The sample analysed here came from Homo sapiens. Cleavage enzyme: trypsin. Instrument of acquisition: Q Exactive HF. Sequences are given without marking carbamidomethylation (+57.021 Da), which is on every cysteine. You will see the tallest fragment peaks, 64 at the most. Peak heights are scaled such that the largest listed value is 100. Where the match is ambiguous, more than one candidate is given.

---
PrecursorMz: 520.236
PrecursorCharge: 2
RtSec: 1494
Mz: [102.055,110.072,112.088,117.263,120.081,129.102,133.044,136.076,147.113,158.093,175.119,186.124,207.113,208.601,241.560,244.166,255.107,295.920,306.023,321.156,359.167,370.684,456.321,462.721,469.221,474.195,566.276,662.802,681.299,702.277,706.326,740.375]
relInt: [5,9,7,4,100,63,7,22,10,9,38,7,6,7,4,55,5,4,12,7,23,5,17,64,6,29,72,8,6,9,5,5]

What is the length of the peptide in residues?
Length: 8 residues.

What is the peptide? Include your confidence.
{"DSRDPMYR": "99%"}

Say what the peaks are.
imm(R-NH3) 112.088
imm(Y) 136.076
y1-NH3 158.093
y1 175.119
y2-NH3 321.156
b3 359.167
y7^2+ 462.721
y3 469.221
b4 474.195
y4 566.276
y5 681.299

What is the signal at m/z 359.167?
The signal at m/z 359.167 is annotated b3: the first 3 residues (DSR), charge 1+.

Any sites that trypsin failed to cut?
1, after R3.